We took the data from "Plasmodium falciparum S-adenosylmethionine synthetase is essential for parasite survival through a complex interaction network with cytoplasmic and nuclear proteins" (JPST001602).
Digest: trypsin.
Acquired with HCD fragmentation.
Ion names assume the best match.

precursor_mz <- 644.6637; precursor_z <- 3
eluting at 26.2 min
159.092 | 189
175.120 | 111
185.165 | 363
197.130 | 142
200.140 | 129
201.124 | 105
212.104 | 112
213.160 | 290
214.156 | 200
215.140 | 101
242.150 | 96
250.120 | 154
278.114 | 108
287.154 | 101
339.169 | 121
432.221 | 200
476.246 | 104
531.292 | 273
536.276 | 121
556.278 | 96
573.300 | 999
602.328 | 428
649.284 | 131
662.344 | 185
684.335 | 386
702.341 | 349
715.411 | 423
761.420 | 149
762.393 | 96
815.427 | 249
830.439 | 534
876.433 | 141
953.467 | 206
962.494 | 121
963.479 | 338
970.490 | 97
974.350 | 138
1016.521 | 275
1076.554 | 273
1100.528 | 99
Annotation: 476.246 (y4), 573.300 (y5), 287.154 (y5(2+)), 702.341 (y6), 815.427 (y7), 962.494 (y8), 242.150 (b2), 970.490 (b8), 556.278 (y5-NH3), 684.335 (y6-H2O), 339.169 (b3-NH3), 953.467 (b8-NH3), 1100.528 (b9-NH3), 214.156 (a2)
Call: QLNIKDEEFIEPNNTK
How sure: 90%
PTMs: none
Chemical formula: C84H134N22O30
Mass error: +2.9 ppm
Cleavages seen: 6 of 15
Apparently also in the isolation window: AGGSWDLAVQER, 2+, precursor 644.82. Ions: 175.120 (y1), 432.221 (y3), 531.292 (y4), 602.328 (y5), 715.411 (y6), 830.439 (y7), 1016.521 (y8)